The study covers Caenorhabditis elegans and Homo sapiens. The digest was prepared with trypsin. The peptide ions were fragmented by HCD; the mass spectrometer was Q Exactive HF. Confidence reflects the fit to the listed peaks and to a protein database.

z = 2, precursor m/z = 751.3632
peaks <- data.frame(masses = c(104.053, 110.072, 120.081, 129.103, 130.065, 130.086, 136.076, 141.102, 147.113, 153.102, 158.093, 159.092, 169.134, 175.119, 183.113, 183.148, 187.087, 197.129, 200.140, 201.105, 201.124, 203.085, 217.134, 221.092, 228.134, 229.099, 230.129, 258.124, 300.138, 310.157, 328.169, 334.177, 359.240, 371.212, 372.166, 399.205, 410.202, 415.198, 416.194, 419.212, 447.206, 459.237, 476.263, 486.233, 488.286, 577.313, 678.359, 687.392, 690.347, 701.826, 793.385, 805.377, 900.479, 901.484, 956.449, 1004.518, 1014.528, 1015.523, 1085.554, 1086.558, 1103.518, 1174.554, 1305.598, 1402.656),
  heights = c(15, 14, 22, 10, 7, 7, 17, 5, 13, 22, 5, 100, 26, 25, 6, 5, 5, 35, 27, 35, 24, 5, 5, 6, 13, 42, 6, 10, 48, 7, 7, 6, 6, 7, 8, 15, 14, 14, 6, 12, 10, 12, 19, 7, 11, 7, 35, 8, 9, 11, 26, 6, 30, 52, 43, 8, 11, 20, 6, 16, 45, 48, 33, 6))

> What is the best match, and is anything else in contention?
1) VPMAFYDTTPFGR [0.99]

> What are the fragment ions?
104.053 imm. M | 120.081 imm. F | 136.076 imm. Y | 158.093 y1-NH3 | 169.134 a2 | 175.119 y1 | 197.129 b2 | 201.105 int PM-CO | 203.085 int MA | 229.099 int PM | 300.138 int PMA | 310.157 b3-H2O | 328.169 b3 | 371.212 a4 | 399.205 b4 | 447.206 int PMAF | 459.237 y4-NH3 | 476.263 y4 | 577.313 y5 | 678.359 y6 | 701.826 y12^2+ | 793.385 y7 | 956.449 y8 | 1103.518 y9 | 1174.554 y10 | 1305.598 y11 | 1402.656 y12

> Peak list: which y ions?
y1, y4, y5, y6, y7, y8, y9, y10, y11 and y12.